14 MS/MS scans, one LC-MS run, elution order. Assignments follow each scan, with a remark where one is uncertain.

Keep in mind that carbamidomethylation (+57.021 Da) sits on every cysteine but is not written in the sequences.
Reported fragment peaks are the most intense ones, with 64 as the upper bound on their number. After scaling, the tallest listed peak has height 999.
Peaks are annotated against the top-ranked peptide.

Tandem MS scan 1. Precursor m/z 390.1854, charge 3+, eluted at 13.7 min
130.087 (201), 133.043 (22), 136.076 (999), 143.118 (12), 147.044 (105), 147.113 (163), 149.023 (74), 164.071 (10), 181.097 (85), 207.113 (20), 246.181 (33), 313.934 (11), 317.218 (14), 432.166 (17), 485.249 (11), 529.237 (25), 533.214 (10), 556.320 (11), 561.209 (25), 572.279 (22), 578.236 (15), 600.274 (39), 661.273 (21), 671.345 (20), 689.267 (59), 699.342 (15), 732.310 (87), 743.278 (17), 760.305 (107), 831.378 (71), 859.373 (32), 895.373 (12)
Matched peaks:
- y1, 147.113
- y2, 246.181
- y3, 317.218
- y1-NH3, 130.087
- int(CDR), 432.166
- int(REQA), 485.249
- int(DREQ), 529.237
- int(CDRE), 561.209
- imm C(cam), 133.043
- imm Y, 136.076
Plausible peptides:
- YCDREQAVK (highly likely)
Modifications: only the fixed ones
Taxon: Equus caballus

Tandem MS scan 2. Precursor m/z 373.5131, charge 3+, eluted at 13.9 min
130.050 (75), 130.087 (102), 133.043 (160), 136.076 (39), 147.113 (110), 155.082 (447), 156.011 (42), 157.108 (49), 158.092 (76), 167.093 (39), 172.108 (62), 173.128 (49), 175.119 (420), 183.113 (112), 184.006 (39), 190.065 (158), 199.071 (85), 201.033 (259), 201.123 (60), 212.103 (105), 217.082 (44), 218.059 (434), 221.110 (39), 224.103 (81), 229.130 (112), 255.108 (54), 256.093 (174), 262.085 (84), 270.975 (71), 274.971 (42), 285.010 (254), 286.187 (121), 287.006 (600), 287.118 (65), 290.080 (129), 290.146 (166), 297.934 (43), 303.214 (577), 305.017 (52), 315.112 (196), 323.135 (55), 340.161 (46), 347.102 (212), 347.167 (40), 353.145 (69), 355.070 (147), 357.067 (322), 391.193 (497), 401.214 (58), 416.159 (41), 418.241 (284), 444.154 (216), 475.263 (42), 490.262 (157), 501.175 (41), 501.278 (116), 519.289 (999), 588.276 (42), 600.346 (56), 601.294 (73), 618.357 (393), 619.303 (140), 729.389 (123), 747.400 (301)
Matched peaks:
- y1, 147.113
- y2, 303.214
- y3, 418.241
- y4, 519.289
- y5, 618.357
- y6, 747.400
- b2, 155.082
- b3, 212.103
- b5, 501.175
- y1-NH3, 130.087
- y2-NH3, 286.187
- y3-NH3, 401.214
- y4-H2O, 501.278
- y5-H2O, 600.346
- y6-H2O, 729.389
- int(PGC), 315.112
- int(GCE), 347.102
- int(PGCE), 444.154
- imm C(cam), 133.043
Plausible peptides:
- GPGCEVTDRK (almost certain)
Modifications: only the fixed ones
Taxon: Equus caballus

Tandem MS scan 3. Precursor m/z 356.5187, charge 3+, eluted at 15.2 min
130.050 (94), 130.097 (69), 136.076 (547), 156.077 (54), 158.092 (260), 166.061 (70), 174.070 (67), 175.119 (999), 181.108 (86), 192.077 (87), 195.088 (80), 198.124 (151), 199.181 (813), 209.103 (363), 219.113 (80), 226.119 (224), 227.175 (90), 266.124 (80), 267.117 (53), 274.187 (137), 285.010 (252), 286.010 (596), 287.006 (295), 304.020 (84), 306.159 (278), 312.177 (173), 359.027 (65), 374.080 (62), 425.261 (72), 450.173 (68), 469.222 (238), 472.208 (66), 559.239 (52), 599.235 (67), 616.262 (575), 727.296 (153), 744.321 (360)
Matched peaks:
- y1, 175.119
- y2, 312.177
- y3, 472.208
- y4, 559.239
- y5, 616.262
- y6, 744.321
- b2, 227.175
- y1-NH3, 158.092
- y5-NH3, 599.235
- y6-NH3, 727.296
- y8-NH3++, 469.222
- a2, 199.181
- int(PQ-CO), 198.124
- int(PQ), 226.119
Plausible peptides:
- IIPQGSCHR (almost certain)
Modifications: only the fixed ones
Taxon: Equus caballus

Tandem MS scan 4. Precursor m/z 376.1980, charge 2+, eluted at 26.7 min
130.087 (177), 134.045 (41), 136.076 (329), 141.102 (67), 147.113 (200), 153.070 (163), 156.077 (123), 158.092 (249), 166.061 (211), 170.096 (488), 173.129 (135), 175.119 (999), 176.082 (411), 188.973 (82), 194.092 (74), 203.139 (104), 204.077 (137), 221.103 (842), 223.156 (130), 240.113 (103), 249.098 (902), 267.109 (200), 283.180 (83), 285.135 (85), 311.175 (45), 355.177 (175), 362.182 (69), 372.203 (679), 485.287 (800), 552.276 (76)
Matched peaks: none
Plausible peptides: not identified

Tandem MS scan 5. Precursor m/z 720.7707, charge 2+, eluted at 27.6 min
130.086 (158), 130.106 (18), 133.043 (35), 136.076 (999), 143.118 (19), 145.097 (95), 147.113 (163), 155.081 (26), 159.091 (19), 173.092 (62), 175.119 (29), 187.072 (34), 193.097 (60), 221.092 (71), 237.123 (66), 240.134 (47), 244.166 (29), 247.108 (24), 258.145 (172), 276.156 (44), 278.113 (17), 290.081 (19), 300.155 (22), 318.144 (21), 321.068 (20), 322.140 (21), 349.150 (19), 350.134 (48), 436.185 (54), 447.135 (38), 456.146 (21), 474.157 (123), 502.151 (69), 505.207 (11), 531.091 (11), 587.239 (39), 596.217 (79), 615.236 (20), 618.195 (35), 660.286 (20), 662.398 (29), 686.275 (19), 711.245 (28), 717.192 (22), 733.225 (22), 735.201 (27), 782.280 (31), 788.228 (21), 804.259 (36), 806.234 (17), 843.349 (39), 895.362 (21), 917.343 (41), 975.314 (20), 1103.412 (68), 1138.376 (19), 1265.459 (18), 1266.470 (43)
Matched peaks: none
Plausible peptides: unidentified

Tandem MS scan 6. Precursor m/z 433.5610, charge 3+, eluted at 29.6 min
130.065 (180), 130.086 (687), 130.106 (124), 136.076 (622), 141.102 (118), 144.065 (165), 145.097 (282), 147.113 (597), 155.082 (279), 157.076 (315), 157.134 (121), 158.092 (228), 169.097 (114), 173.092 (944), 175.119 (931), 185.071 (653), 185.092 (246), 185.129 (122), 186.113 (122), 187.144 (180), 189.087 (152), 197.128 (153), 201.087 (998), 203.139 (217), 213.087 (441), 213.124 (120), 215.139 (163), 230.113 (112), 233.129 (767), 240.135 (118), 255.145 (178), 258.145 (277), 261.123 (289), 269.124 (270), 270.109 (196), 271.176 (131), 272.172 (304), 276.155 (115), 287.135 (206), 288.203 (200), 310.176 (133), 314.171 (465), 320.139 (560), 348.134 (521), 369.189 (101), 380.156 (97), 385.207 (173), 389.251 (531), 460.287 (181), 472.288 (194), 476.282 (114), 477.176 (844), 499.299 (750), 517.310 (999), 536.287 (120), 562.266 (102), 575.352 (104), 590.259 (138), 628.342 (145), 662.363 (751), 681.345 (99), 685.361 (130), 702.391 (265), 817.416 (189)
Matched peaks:
- y1, 175.119
- y2, 288.203
- y3, 389.251
- y4, 460.287
- y5, 517.310
- y7, 702.391
- y8, 817.416
- b2, 201.087
- b3, 314.171
- b4, 385.207
- y1-NH3, 158.092
- y2-NH3, 271.176
- y5-H2O, 499.299
- y6-NH3, 628.342
- y7-NH3, 685.361
- a2, 173.092
- int(GAT), 230.113
- int(PDG), 270.109
Plausible peptides:
- AELAPDGQGATLR (almost certain)
Modifications: none

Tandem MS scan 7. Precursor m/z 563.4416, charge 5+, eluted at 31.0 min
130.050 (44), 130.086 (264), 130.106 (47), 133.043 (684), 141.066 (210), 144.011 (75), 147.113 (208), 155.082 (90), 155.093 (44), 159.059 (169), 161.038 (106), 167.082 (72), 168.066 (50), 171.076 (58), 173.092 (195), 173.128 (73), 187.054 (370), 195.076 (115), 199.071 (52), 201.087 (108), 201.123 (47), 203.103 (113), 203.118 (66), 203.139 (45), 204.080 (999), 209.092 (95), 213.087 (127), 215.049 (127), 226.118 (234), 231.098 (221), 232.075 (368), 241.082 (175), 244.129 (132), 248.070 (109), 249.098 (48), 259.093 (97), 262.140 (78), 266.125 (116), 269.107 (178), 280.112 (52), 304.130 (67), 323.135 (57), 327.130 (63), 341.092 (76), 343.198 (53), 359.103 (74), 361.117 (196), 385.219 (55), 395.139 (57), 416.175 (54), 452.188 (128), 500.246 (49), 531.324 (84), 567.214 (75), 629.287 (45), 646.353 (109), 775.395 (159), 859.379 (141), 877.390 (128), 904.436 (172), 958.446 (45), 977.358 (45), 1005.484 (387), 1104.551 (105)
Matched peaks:
- y1, 147.113
- y2, 262.140
- y4, 531.324
- y5, 646.353
- y6, 775.395
- y7, 904.436
- y8, 1005.484
- y9, 1104.551
- b2, 232.075
- b3, 361.117
- y1-NH3, 130.086
- y2-H2O, 244.129
- a1, 133.043
- a2, 204.080
- int(AE-CO), 173.092
- int(VT-CO), 173.128
- int(AE), 201.087
- int(VT), 201.123
- int(TE-CO), 203.103
- int(TE-H2O), 213.087
- int(TE), 231.098
- int(EE-H2O), 241.082
- int(SC), 248.070
- int(EE), 259.093
- int(HQ), 266.125
- int(MH), 269.107
- int(DKV), 343.198
- int(DRL), 385.219
- int(SCF), 395.139
- int(FMH), 416.175
- int(HQAD), 452.188
- int(DRLD), 500.246
Plausible peptides:
- CAEESCFMHQADDKVTEEDRLDK (highly likely)
Modifications: only the fixed ones
Taxon: Equus caballus

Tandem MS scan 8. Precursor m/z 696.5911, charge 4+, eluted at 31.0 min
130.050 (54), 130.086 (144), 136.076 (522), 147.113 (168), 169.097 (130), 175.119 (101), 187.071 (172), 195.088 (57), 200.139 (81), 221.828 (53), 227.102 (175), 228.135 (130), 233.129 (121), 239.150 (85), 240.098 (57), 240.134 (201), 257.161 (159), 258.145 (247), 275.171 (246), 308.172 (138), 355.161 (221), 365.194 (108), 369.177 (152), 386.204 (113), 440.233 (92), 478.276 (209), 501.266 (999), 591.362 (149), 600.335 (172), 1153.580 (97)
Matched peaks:
- y1, 147.113
- y2, 275.171
- y4, 501.266
- y5, 600.335
- b3, 308.172
- b4, 365.194
- b5, 478.276
- b6, 591.362
- y1-NH3, 130.086
- y2-H2O, 257.161
- y2-NH3, 258.145
- y3-H2O, 386.204
- int(PA), 169.097
- int(GE), 187.071
- int(GH), 195.088
- int(QV-CO), 200.139
- int(PE), 227.102
- int(QV), 228.135
- int(PAA), 240.134
- int(PEQ), 355.161
- int(PAAE), 369.177
- imm Y, 136.076
Plausible peptides:
- LGHGLLSGEYSKPAAESGDGEQVPEQK (highly likely)
Modifications: none
Taxon: Equus caballus

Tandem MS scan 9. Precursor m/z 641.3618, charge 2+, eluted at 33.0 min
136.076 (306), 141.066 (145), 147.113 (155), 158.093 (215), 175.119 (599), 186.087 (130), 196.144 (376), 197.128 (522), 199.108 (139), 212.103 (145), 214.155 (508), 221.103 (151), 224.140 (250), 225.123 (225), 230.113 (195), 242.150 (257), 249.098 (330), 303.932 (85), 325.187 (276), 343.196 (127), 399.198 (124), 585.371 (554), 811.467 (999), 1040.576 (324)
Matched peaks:
- y1, 175.119
- y5, 585.371
- y7, 811.467
- y9, 1040.576
- b2, 242.150
- b3, 343.196
- y1-NH3, 158.093
- b2-H2O, 224.140
- b2-NH3, 225.123
- b3-H2O, 325.187
- a2, 214.155
- int(PT), 199.108
- int(TQ-H2O), 212.103
- int(TQ), 230.113
Plausible peptides:
- QLTQPEPTLVR (almost certain)
Modifications: none
Taxon: Equus caballus

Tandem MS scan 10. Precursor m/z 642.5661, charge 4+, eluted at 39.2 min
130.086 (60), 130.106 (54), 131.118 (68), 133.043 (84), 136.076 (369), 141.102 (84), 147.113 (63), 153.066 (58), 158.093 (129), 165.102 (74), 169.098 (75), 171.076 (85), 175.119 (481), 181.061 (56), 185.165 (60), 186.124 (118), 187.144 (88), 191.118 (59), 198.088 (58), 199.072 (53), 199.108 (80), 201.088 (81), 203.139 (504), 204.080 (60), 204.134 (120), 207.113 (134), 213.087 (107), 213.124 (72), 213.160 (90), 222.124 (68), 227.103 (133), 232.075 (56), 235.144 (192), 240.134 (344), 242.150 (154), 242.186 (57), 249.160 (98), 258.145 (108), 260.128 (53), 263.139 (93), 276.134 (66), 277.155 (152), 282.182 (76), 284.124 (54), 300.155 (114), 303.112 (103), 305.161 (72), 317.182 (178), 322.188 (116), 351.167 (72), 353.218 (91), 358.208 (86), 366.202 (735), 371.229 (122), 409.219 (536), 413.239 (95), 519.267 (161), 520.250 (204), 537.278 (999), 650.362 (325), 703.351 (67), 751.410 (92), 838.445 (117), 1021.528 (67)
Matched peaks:
- y1, 175.119
- y2, 322.188
- y3, 409.219
- y4, 537.278
- y5, 650.362
- y6, 751.410
- y7, 838.445
- b2, 258.145
- b3, 371.229
- y1-NH3, 158.093
- y2-NH3, 305.161
- y4-H2O, 519.267
- y4-NH3, 520.250
- b2-H2O, 240.134
- b3-H2O, 353.218
- int(EA), 201.088
- int(LQ), 242.150
- int(KL), 242.186
Plausible peptides:
- EKLQEEMVQREEAESTLQSFR (highly likely)
Modifications: none
Taxon: Equus caballus

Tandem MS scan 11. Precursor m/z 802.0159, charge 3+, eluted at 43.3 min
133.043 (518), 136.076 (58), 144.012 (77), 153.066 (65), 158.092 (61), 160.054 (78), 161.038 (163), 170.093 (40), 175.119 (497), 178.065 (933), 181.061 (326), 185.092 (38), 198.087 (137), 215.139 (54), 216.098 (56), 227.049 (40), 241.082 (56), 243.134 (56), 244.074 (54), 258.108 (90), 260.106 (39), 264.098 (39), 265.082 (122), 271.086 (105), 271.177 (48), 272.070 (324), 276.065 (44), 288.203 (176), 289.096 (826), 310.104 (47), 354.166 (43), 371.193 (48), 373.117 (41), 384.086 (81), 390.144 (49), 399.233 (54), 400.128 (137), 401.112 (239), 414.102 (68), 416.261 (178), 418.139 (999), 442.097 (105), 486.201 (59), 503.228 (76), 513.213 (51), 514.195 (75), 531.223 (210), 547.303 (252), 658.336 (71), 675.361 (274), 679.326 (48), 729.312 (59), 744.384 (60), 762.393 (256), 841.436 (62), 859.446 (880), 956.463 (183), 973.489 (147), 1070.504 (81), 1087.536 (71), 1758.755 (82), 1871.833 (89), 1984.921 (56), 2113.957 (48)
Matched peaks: none
Plausible peptides: no reliable match

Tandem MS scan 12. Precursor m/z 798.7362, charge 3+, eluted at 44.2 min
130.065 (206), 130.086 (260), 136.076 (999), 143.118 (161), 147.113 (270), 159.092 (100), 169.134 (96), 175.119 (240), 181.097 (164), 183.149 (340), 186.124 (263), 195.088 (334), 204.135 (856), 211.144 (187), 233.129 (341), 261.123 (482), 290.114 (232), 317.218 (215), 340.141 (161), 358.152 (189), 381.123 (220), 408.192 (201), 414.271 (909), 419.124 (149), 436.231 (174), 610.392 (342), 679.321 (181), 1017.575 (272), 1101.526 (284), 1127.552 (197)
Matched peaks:
- y1, 147.113
- y2, 204.135
- y3, 317.218
- y4, 414.271
- y6, 610.392
- y9, 1017.575
- b2, 195.088
- b3, 358.152
- y1-NH3, 130.086
- y2-H2O, 186.124
- b3-H2O, 340.141
- int(PI-CO), 183.149
- int(PI), 211.144
- int(PY-CO), 233.129
- int(PY), 261.123
- int(PYF), 408.192
- imm Y, 136.076
Plausible peptides:
- HGYLHAEDYYKPYFPVPIGK (highly likely)
Modifications: none
Taxon: Equus caballus

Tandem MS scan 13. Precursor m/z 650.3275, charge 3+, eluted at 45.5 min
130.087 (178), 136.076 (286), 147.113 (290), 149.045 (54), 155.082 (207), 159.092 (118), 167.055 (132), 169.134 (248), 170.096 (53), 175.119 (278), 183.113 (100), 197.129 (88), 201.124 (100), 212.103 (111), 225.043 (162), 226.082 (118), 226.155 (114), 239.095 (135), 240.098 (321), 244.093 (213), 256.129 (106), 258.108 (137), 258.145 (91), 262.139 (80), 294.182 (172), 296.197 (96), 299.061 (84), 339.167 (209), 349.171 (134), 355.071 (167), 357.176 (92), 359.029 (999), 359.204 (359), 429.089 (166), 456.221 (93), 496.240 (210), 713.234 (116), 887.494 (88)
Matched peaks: none
Plausible peptides: no peptide assigned

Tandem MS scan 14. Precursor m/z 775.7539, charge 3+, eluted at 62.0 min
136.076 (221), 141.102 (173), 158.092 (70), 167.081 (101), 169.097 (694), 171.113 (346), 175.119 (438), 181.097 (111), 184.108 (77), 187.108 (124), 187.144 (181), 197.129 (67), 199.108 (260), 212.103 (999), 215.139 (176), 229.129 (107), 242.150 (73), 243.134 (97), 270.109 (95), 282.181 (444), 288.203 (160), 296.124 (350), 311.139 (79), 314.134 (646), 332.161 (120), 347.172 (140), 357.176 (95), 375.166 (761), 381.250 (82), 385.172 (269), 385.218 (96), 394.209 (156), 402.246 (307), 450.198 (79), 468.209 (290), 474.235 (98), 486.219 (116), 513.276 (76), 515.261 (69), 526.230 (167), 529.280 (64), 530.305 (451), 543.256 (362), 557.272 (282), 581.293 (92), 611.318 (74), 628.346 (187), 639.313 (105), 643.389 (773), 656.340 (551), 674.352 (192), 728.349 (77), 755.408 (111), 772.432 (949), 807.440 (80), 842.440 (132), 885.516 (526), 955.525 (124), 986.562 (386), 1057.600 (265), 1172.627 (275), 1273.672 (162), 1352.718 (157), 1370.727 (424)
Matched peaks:
- y1, 175.119
- y2, 288.203
- y3, 402.246
- y4, 530.305
- y5, 643.389
- y6, 772.432
- y7, 885.516
- y8, 986.562
- y9, 1057.600
- y10, 1172.627
- y11, 1273.672
- y12, 1370.727
- b2, 187.108
- b6, 674.352
- b8, 842.440
- b9, 955.525
- y1-NH3, 158.092
- y3-NH3, 385.218
- y4-NH3, 513.276
- y6-NH3, 755.408
- y12-H2O, 1352.718
- b2-H2O, 169.097
- b3-H2O, 282.181
- b6-H2O, 656.340
- int(PT-CO), 171.113
- int(PT-H2O), 181.097
- int(PN-CO), 184.108
- int(TL-CO), 187.144
- int(TL-H2O), 197.129
- int(PT), 199.108
- int(PN), 212.103
- int(TL), 215.139
- int(LQ), 242.150
- int(LE), 243.134
- int(PTD-H2O), 296.124
- int(PTD), 314.134
- int(YPA), 332.161
- int(PNY), 375.166
- int(PTDA), 385.172
- int(PTDAT), 486.219
- int(PNYPA), 543.256
- imm Y, 136.076
Plausible peptides:
- VSLPNYPAIPTDATLELQNLR (almost certain)
Modifications: none
Taxon: Equus caballus

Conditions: organism=Equus caballus. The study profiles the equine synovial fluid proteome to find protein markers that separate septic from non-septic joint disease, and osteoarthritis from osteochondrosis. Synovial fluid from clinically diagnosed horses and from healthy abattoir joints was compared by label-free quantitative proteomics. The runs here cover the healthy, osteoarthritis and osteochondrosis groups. The sample: material: synovial fluid; health: healthy; collection: post mortem, abattoir; extract: ProteoMiner low-abundance protein enrichment, on-bead tryptic digest. Proteins were cut into peptides with trypsin. Instrument used: Q Exactive.